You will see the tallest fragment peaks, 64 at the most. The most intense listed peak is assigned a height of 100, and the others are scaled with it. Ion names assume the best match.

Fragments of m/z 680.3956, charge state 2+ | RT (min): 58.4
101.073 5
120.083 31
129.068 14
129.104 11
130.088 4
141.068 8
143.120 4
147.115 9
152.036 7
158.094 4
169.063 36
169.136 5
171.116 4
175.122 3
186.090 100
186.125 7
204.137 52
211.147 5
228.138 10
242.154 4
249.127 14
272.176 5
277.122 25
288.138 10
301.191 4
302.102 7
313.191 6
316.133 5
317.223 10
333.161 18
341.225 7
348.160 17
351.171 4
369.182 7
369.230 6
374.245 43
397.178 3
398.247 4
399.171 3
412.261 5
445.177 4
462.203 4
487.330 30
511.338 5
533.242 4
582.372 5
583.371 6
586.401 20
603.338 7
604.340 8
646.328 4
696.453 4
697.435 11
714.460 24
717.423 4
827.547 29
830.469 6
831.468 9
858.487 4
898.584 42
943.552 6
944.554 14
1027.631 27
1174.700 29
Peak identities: 147.115 y1 +K, 204.137 y2 +G, 317.223 y3 +I, 374.245 y4 +G, 487.330 y5 +L, 586.401 y6 +V, 714.460 y7 +Q, 827.547 y8 +L, 898.584 y9 +A, 1027.631 y10 +E, 1174.700 y11 +F, 186.090 b2 +GQ, 333.161 b3 +F, 462.203 b4 +E, 533.242 b5 +A, 646.328 b6 +L, 129.104 y1-H2O, 130.088 y1-NH3, 186.125 y2-H2O, 697.435 y7-NH3, 169.063 b2-NH3, 316.133 b3-NH3, 445.177 b4-NH3, 158.094 a2, 143.120 int(LG-CO), 171.116 int(LG), 228.138 int(QV), 242.154 int(LQ), 249.127 int(FE-CO), 277.122 int(FE), 313.191 int(ALQ), 341.225 int(LQV), 348.160 int(FEA), 398.247 int(QVLG), 412.261 int(ALQV), 101.073 Q immonium, 120.083 F immonium
Likeliest peptide: GQFEALQVLGIGK
Probability: 50%
Could also be: GQFEAIQVLGIGK, 50%
I/L variants: identical fragment masses.
Measured neutral mass: 1358.777 Da

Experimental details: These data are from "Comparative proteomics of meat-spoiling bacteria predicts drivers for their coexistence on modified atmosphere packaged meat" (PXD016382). Sample conditions: material: bacterial cells; medium: meat simulation medium; time: exponential growth phase. Proteolysis: trypsin. Which instrument and fragmentation? Q Exactive HF-X and HCD.